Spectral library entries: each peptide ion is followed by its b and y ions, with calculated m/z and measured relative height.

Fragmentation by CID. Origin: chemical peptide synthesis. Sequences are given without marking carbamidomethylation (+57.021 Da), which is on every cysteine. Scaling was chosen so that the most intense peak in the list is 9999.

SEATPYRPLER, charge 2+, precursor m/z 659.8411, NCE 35
551.804   9999 [y9++]; 1144.563   2593 [b10]; 514.298   1778 [y4]; 417.235   824 [y6++]; 417.246   824 [y3]
465.761   762 [y7++]; 805.384   518 [b7]; 616.325   298 [y10++]; 930.516   287 [y7]; 217.082   278 [b2]
572.785   259 [b10++]; 486.219   243 [b5]; 516.285   218 [y8++]; 288.119   208 [b3]; 833.463   193 [y6]
389.167   173 [b4]; 1015.521   163 [b9]; 649.283   158 [b6]; 304.162   127 [y2]; 670.399   124 [y5]
902.437   66 [b8]; 1031.563   49 [y8]; 451.722   43 [b8++]; 403.196   21 [b7++]

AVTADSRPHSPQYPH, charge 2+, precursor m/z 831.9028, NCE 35
1410.676   9999 [b13]; 1022.501   6103 [b10]; 641.304   5361 [y5]; 603.294   4462 [y10++]; 701.358   3957 [b7]
705.842   3545 [b13++]; 935.469   3518 [b9]; 962.448   3325 [y8]; 754.368   2915 [b14++]; 728.336   2593 [y6]
1247.613   2441 [b12]; 624.310   2262 [b12++]; 746.850   1813 [y13++]; 253.130   1478 [y2]; 1205.581   1384 [y10]
796.384   1373 [y14++]; 416.193   826 [y3]; 660.808   623 [y11++]; 458.225   596 [b5]; 798.410   481 [b8]
1320.608   336 [y11]; 1391.645   324 [y12]; 1118.549   246 [y9]; 696.326   148 [y12++]; 1507.729   124 [b14]
468.238   113 [b9++]; 865.395   92 [y7]; 545.257   90 [b6]; 272.160   80 [b3]; 1119.554   48 [b11]

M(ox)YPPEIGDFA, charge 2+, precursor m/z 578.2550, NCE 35
747.338   9999 [b6]; 634.254   8442 [b5]; 522.256   7969 [y5]; 919.387   6659 [b8]; 409.172   5588 [y4]
748.351   4901 [y7]; 505.212   3101 [b4]; 237.123   2265 [y2]; 408.159   1652 [b3]; 804.360   972 [b7]
1066.455   804 [b9]; 352.150   793 [y3]; 311.106   787 [b2]; 651.298   676 [y6]; 1008.467   230 [y9]

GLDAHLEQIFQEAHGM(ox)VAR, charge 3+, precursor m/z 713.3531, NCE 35
823.900   9999 [b15++]; 686.340   8676 [y6]; 891.441   7133 [y15++]; 549.281   5903 [y5]; 822.912   5829 [y14++]
766.370   5468 [y13++]; 607.320   4489 [b6]; 701.848   4370 [y12++]; 757.377   4304 [y7]; 977.505   4101 [b9]
494.236   3154 [b5]; 581.277   3061 [y10++]; 795.389   2820 [b14++]; 637.819   2810 [y11++]; 984.473   2805 [y17++]
864.421   2400 [b8]; 886.420   2245 [y8]; 343.674   1893 [y6++]; 736.362   1626 [b7]; 1014.479   1567 [y9]
626.820   1477 [b11++]; 982.470   1470 [b18++]; 379.192   1282 [y7++]; 1452.712   992 [b13]; 1124.573   929 [b10]
897.417   891 [b16++]; 926.960   876 [y16++]; 286.140   842 [b3]; 1161.547   822 [y10]; 562.790   745 [b10++]
507.743   715 [y9++]; 492.260   701 [y4]; 489.256   641 [b9++]; 726.859   552 [b13++]; 432.714   549 [b8++]
357.177   546 [b4]; 946.952   529 [b17++]; 246.156   518 [y2]; 1252.632   452 [b11]; 1381.675   446 [b12]
368.685   310 [b7++]; 345.224   257 [y3]; 304.164   238 [b6++]; 275.144   144 [y5++]; 1531.732   90 [y13]
1589.771   39 [b14]; 1402.690   32 [y12]; 1274.631   11 [y11]

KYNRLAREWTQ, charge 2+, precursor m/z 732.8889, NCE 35
668.841   9999 [y10++]; 659.854   3479 [b10++]; 516.291   3161 [b8++]; 903.468   3022 [y7]; 609.331   2084 [b9++]
587.310   1700 [y9++]; 790.384   1570 [y6]; 562.310   1454 [b4]; 675.394   1214 [b5]; 451.770   1151 [b7++]
719.347   966 [y5]; 902.532   704 [b7]; 746.431   678 [b6]; 530.288   626 [y8++]; 1173.612   606 [y9]
452.238   575 [y7++]; 563.246   567 [y4]; 248.124   507 [y2]; 1318.702   393 [b10]; 1059.569   274 [y8]
434.203   224 [y3]; 1031.574   195 [b8]; 292.166   174 [b2]; 1217.654   165 [b9]; 406.208   141 [b3]
1336.676   107 [y10]; 338.200   76 [b5++]; 360.177   11 [y5++]

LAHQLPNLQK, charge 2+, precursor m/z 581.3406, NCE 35
489.280   9999 [y8++]; 563.330   6152 [b5]; 599.351   2863 [y5]; 712.435   2054 [y6]; 840.494   1972 [y7]
450.246   1242 [b4]; 322.187   1043 [b3]; 660.383   922 [b6]; 887.510   773 [b8]; 524.799   756 [y9++]
1015.568   733 [b9]; 502.298   435 [y4]; 444.259   373 [b8++]; 388.255   266 [y3]; 977.553   209 [y8]
508.288   196 [b9++]; 1048.590   185 [y9]; 774.426   172 [b7]; 275.171   168 [y2]; 330.695   95 [b6++]
420.751   92 [y7++]; 300.179   36 [y5++]; 387.716   33 [b7++]; 185.128   30 [b2]; 356.721   28 [y6++]
282.169   26 [b5++]

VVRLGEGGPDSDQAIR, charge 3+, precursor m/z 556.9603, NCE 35
451.222   9999 [y8++]; 768.436   8495 [b8]; 735.868   5507 [y14++]; 747.881   3628 [b15++]; 689.358   3506 [y6]
602.326   2717 [y5]; 691.339   2646 [b14++]; 490.762   2627 [b10++]; 487.299   2340 [y4]; 591.791   2015 [b12++]
654.393   1952 [b6]; 359.240   1883 [y3]; 534.278   1813 [b11++]; 711.415   1774 [b7]; 479.733   1745 [y9++]
655.820   1687 [b13++]; 657.818   1647 [y13++]; 525.351   1640 [b5]; 804.385   1432 [y7]; 508.244   1318 [y10++]
901.437   1294 [y8]; 288.203   1285 [y2]; 355.245   1224 [b3]; 384.722   937 [b8++]; 175.119   866 [y1]
785.403   768 [y15++]; 433.248   712 [b9++]; 468.329   612 [b4]; 601.276   446 [y12++]; 345.182   445 [y6++]
199.144   406 [b2]; 327.700   395 [b6++]; 980.516   380 [b10]; 356.211   313 [b7++]; 572.765   175 [y11++]
958.459   167 [y9]; 244.153   161 [y4++]; 1015.480   112 [y10]; 1067.548   93 [b11]; 1182.575   91 [b12]
301.666   63 [y5++]; 263.179   44 [b5++]; 402.696   29 [y7++]; 865.489   13 [b9]; 1381.671   12 [b14]
1144.523   5 [y11]; 178.126   4 [b3++]; 1201.544   4 [y12]

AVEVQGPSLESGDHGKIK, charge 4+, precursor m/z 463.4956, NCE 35
442.233   9999 [y13+++]; 662.846   7629 [y13++]; 423.226   7336 [y12+++]; 171.113   3763 [b2]; 634.336   3524 [y12++]
485.751   3210 [y9++]; 517.942   3187 [y15+++]; 542.293   2248 [y10++]; 585.809   2019 [y11++]; 399.224   1849 [b4]
484.920   1838 [y14+++]; 421.230   1753 [y8++]; 527.282   1667 [b5]; 584.304   1619 [b6]; 300.155   1356 [b3]
726.876   1216 [y14++]; 361.865   786 [y10+++]; 377.714   419 [y7++]; 593.979   349 [y17+++]; 768.389   311 [b8]
582.372   251 [y5]; 445.313   240 [y4]; 291.690   195 [y5++]; 324.170   139 [y9+++]; 390.875   100 [y11+++]
681.357   84 [b7]; 260.197   64 [y2]; 841.453   44 [y8]; 881.473   42 [b9]; 349.203   42 [y6++]
776.410   36 [y15++]; 147.113   34 [y1]; 531.262   31 [b16+++]; 281.156   26 [y8+++]; 223.160   17 [y4++]
233.138   12 [y6+++]; 252.145   9 [y7+++]; 697.399   6 [y6]; 796.389   6 [b16++]; 130.102   6 [y3+++]
754.421   6 [y7]; 970.495   5 [y9]

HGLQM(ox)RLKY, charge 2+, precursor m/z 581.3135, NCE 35
490.777   9999 [b8++]; 512.784   765 [y8++]; 980.546   379 [b8]; 195.088   350 [b2]; 726.397   341 [y5]
182.081   276 [y1]; 484.273   272 [y7++]; 1024.561   253 [y8]; 290.184   229 [y4++]; 967.539   200 [y7]
423.260   180 [y3]; 436.230   180 [b4]; 426.729   166 [b7++]; 854.455   163 [y6]; 370.187   142 [b6++]
852.451   140 [b7]; 308.172   135 [b3]; 292.136   127 [b5++]; 310.176   123 [y2]; 427.731   101 [y6++]
739.367   65 [b6]; 583.266   12 [b5]

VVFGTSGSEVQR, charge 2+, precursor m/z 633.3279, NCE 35
534.259   9999 [y10++]; 675.342   3835 [y6]; 762.374   3586 [y7]; 1067.512   2392 [y10]; 920.443   2241 [y9]
863.422   1221 [y8]; 618.321   1209 [y5]; 402.246   953 [y3]; 591.314   883 [b6]; 531.289   835 [y4]
303.178   789 [y2]; 504.282   782 [b5]; 864.410   707 [b9]; 199.144   649 [b2]; 583.794   639 [y11++]
432.215   590 [y8++]; 403.234   503 [b4]; 346.213   473 [b3]; 963.478   458 [b10]; 1091.537   312 [b11]
648.335   212 [b7]; 735.367   208 [b8]; 460.725   199 [y9++]; 338.175   22 [y6++]; 381.691   20 [y7++]
1166.580   19 [y11]

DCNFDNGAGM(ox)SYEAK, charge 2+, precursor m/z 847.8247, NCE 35
801.345   9999 [y7]; 1158.473   7709 [y11]; 929.403   6811 [y9]; 597.288   6098 [y5]; 1043.446   4926 [y10]
537.176   4272 [b4]; 652.203   2971 [b5]; 710.296   2544 [y13++]; 872.382   2539 [y8]; 1305.542   2486 [y12]
510.256   2147 [y4]; 766.246   2013 [b6]; 894.305   1782 [b8]; 1419.584   1694 [y13]; 347.193   1560 [y3]
1098.362   1548 [b10]; 1477.500   1512 [b13]; 276.065   1376 [b2]; 744.323   1368 [y6]; 1548.537   1282 [b14]
1348.457   1139 [b12]; 390.108   1109 [b3]; 790.311   1062 [y14++]; 823.268   893 [b7]; 1185.394   690 [b11]
951.326   446 [b9]; 653.274   350 [y12++]; 579.740   327 [y11++]; 436.695   17 [y8++]

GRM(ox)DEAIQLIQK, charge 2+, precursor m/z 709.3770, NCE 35
1143.583   9999 [b10]; 1030.499   5390 [b9]; 515.753   5068 [b9++]; 917.415   4431 [b8]; 942.562   3491 [y8]
1271.641   3271 [b11]; 789.356   3208 [b7]; 501.340   3027 [y4]; 476.192   2785 [b4]; 459.211   2717 [b8++]
629.398   2201 [y5]; 388.255   1996 [y3]; 275.171   1944 [y2]; 813.519   1930 [y7]; 676.272   1687 [b6]
605.235   1466 [b5]; 572.295   1010 [b10++]; 742.482   797 [y6]; 395.182   416 [b7++]; 1204.624   414 [y10]
636.324   397 [b11++]; 1057.589   306 [y9]; 361.165   267 [b3]; 471.785   208 [y8++]; 214.130   200 [b2]
338.640   182 [b6++]; 407.263   75 [y7++]; 602.816   33 [y10++]; 529.298   12 [y9++]

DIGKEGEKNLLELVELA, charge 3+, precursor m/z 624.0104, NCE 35
834.446   9999 [b15++]; 769.925   2374 [b14++]; 890.988   1456 [b16++]; 720.391   549 [b13++]; 821.457   411 [y15++]
599.327   392 [b11++]; 544.334   331 [y5]; 663.849   287 [b12++]; 600.299   282 [b6]; 203.139   261 [y2]
332.182   249 [y3]; 571.345   217 [y10++]; 664.377   174 [y12++]; 877.999   162 [y16++]; 543.277   160 [b5]
542.785   147 [b10++]; 673.377   122 [y6]; 431.250   113 [y4]; 729.341   111 [b7]; 414.235   105 [b4]
229.118   105 [b2]; 792.946   93 [y14++]; 786.461   89 [y7]; 429.222   66 [b8++]; 486.243   63 [b9++]
857.436   57 [b8]; 899.545   54 [y8]; 365.174   50 [b7++]; 300.653   46 [b6++]; 1013.588   38 [y9]
971.479   25 [b9]; 1141.683   20 [y10]; 272.142   20 [b5++]; 1327.747   8 [y12]; 286.140   8 [b3]
1197.647   5 [b11]; 1084.563   3 [b10]